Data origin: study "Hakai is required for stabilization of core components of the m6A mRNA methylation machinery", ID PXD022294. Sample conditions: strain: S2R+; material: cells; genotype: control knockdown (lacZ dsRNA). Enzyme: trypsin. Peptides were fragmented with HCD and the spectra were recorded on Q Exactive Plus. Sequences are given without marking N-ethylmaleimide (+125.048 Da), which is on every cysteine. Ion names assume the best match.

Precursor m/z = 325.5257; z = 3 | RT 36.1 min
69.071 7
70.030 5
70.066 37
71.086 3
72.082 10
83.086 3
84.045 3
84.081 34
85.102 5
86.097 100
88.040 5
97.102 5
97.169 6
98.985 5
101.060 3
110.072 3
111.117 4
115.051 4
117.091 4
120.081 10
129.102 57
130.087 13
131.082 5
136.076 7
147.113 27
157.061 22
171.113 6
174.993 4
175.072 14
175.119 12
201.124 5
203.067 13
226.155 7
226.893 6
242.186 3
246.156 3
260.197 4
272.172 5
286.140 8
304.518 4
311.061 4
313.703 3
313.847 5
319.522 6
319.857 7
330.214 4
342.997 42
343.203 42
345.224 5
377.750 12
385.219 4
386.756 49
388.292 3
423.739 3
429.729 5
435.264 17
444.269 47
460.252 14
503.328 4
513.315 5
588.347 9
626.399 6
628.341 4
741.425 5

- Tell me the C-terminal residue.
  Lysine (K).

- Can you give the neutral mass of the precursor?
  Applying (m/z − 1.00728) × 3 yields 973.555 Da.

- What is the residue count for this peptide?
  Peptide length = 8 residues.

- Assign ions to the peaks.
  147.113: y1 | 260.197: y2 | 388.292: y3 | 330.214: y5++ | 386.756: y6++ | 444.269: y7++ | 203.067: b2 | 129.102: y1-H2O | 130.087: y1-NH3 | 242.186: y2-H2O | 377.750: y6-H2O++ | 435.264: y7-H2O++ | 175.072: a2 | 319.522: parent-H2O+++ | 385.219: internal DLR | 513.315: internal LRDK | 84.081: imm(K-NH3) | 86.097: imm(L/I) | 88.040: imm(D) | 319.857: parent-H2O+++ 13C

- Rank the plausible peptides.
  1. SDLRDKLK: 99%

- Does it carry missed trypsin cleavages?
  Missed sites: 2, after R4 and K6.

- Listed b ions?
  b2.